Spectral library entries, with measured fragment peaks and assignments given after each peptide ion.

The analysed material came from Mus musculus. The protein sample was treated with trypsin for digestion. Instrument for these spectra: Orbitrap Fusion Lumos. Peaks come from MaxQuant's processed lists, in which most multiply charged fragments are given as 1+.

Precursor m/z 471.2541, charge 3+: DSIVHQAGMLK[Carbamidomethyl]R
```text
m/z: 110.071 Int.: 99 (immonium H)
m/z: 120.081 Int.: 61
m/z: 129.066 Int.: 14 (int. AG)
m/z: 129.102 Int.: 129
m/z: 130.086 Int.: 29
m/z: 132.379 Int.: 13
m/z: 136.075 Int.: 115
m/z: 143.118 Int.: 21
m/z: 147.106 Int.: 15
m/z: 147.113 Int.: 98
m/z: 153.406 Int.: 13
m/z: 157.060 Int.: 14
m/z: 162.216 Int.: 13
m/z: 166.061 Int.: 15
m/z: 169.096 Int.: 14
m/z: 173.128 Int.: 57 (int. SI-CO)
m/z: 173.227 Int.: 15
m/z: 175.071 Int.: 131 (a2+)
m/z: 175.118 Int.: 130 (y1+)
m/z: 178.293 Int.: 13
m/z: 186.087 Int.: 52
m/z: 198.967 Int.: 14
m/z: 199.180 Int.: 40
m/z: 201.123 Int.: 22 (int. SI)
m/z: 203.066 Int.: 88 (b2+)
m/z: 215.103 Int.: 16
m/z: 215.852 Int.: 15
m/z: 237.134 Int.: 36 (int. VH)
m/z: 249.159 Int.: 78
m/z: 251.651 Int.: 14
m/z: 266.124 Int.: 78 (int. HQ)
m/z: 288.203 Int.: 22
m/z: 288.981 Int.: 15
m/z: 298.139 Int.: 48 (b3-H2O+)
m/z: 360.236 Int.: 24 (y2+)
m/z: 366.538 Int.: 18
m/z: 391.169 Int.: 44
m/z: 400.229 Int.: 15
m/z: 403.898 Int.: 29 (y10+++)
m/z: 446.799 Int.: 26
m/z: 453.209 Int.: 28
m/z: 465.250 Int.: 92 (prec-H2O+++)
m/z: 473.319 Int.: 77 (y3+)
m/z: 503.188 Int.: 29
m/z: 540.289 Int.: 33 (y9-NH3++)
m/z: 648.866 Int.: 21 (y11++)
m/z: 649.815 Int.: 23
m/z: 661.380 Int.: 94 (y5+)
m/z: 664.306 Int.: 65
m/z: 675.396 Int.: 117
m/z: 727.404 Int.: 21
m/z: 732.416 Int.: 138 (y6+)
m/z: 740.352 Int.: 63
m/z: 755.483 Int.: 37
m/z: 760.327 Int.: 21
m/z: 803.452 Int.: 33
m/z: 812.494 Int.: 19
m/z: 827.368 Int.: 32
m/z: 860.478 Int.: 209 (y7+)
m/z: 878.420 Int.: 18
m/z: 941.514 Int.: 999
m/z: 997.535 Int.: 542 (y8+)
m/z: 1096.604 Int.: 468 (y9+)
m/z: 1209.686 Int.: 327 (y10+)
```
Reliability: probable, 90%

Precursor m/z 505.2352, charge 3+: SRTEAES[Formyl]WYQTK
```text
m/z: 129.102 Int.: 87 (y1-H2O+)
m/z: 130.050 Int.: 74
m/z: 130.065 Int.: 104
m/z: 130.086 Int.: 42 (y1-NH3+)
m/z: 136.076 Int.: 226 (immonium Y)
m/z: 147.113 Int.: 62 (y1+)
m/z: 159.092 Int.: 331 (immonium W)
m/z: 167.055 Int.: 29
m/z: 173.092 Int.: 27 (int. EA-CO)
m/z: 195.149 Int.: 58
m/z: 201.087 Int.: 65 (int. EA)
m/z: 211.086 Int.: 24
m/z: 227.114 Int.: 31 (b2-NH3+)
m/z: 231.097 Int.: 32 (int. TE)
m/z: 237.618 Int.: 33 (b4++)
m/z: 244.140 Int.: 34 (b2+)
m/z: 248.160 Int.: 195 (y2+)
m/z: 251.067 Int.: 119
m/z: 256.108 Int.: 48
m/z: 259.140 Int.: 87
m/z: 270.143 Int.: 53 (y4++)
m/z: 284.103 Int.: 107
m/z: 292.128 Int.: 57 (int. YQ)
m/z: 299.061 Int.: 93
m/z: 301.059 Int.: 88
m/z: 337.658 Int.: 65 (b6++)
m/z: 345.186 Int.: 33 (b3+)
m/z: 358.208 Int.: 94 (y3-H2O+)
m/z: 359.192 Int.: 115 (y3-NH3+)
m/z: 368.175 Int.: 26
m/z: 376.219 Int.: 189 (y3+)
m/z: 417.033 Int.: 88
m/z: 418.997 Int.: 32
m/z: 445.209 Int.: 311
m/z: 474.230 Int.: 521 (b4+)
m/z: 488.217 Int.: 57
m/z: 517.274 Int.: 73 (a5+)
m/z: 521.270 Int.: 36 (y4-H2O+)
m/z: 522.256 Int.: 37 (y4-NH3+)
m/z: 527.257 Int.: 39 (b5-H2O+)
m/z: 539.282 Int.: 999 (y4+)
m/z: 545.267 Int.: 968 (b5+)
m/z: 560.279 Int.: 54
m/z: 646.314 Int.: 68 (a6+)
m/z: 656.301 Int.: 29 (b6-H2O+)
m/z: 674.309 Int.: 480 (b6+)
m/z: 678.319 Int.: 50
m/z: 708.333 Int.: 132 (y5-NH3+)
m/z: 722.347 Int.: 30
m/z: 725.364 Int.: 440 (y5+)
m/z: 743.331 Int.: 371
m/z: 761.344 Int.: 42 (a7+)
m/z: 771.324 Int.: 51 (b7-H2O+)
m/z: 789.337 Int.: 314 (b7+)
m/z: 794.384 Int.: 68
m/z: 822.377 Int.: 350 (y6-H2O+)
m/z: 840.388 Int.: 799 (y6+)
m/z: 845.454 Int.: 296
m/z: 929.408 Int.: 89
m/z: 944.517 Int.: 57
m/z: 951.420 Int.: 119 (y7-H2O+)
m/z: 969.428 Int.: 107 (y7+)
m/z: 975.414 Int.: 157 (b8+)
m/z: 1514.249 Int.: 114
```
Reliability: probable, 90%

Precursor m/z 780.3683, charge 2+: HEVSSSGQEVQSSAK
```text
m/z: 110.071 Int.: 20 (immonium H)
m/z: 239.113 Int.: 21 (a2+)
m/z: 249.098 Int.: 14 (b2-H2O+)
m/z: 267.108 Int.: 92 (b2+)
m/z: 348.166 Int.: 18 (b3-H2O+)
m/z: 366.176 Int.: 42 (b3+)
m/z: 392.213 Int.: 16 (y4+)
m/z: 933.459 Int.: 13 (y9+)
m/z: 941.389 Int.: 16 (b9+)
m/z: 1020.491 Int.: 20 (y10+)
m/z: 1040.464 Int.: 32 (b10+)
m/z: 1107.521 Int.: 28 (y11+)
m/z: 1168.521 Int.: 14 (b11+)
m/z: 1194.557 Int.: 106 (y12+)
m/z: 1293.626 Int.: 188 (y13+)
m/z: 1422.667 Int.: 52 (y14+)
m/z: 1541.713 Int.: 65
m/z: 1559.726 Int.: 999 (prec+)
```
Reliability: confident, 99%